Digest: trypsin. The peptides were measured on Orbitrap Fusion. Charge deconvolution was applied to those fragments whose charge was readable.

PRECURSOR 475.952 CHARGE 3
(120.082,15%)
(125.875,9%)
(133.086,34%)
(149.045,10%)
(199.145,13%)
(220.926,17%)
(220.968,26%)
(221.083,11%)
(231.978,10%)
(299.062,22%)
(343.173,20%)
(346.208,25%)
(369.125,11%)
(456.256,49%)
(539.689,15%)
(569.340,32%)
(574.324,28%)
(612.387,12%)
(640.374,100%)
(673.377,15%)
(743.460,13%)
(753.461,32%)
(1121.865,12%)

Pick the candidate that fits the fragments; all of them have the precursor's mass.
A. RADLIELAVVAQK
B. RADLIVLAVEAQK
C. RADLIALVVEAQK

Candidate C, RADLIALVVEAQK. The b and y ions that match come to 5 for A, 6 for B and 8 for C.

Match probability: 99%
Fragment ions: 346.208 [y3], 574.324 [y5], 673.377 [y6], 343.173 [b3], 456.256 [b4], 569.340 [b5], 640.374 [b6], 753.461 [b7], 199.145 [VV internal]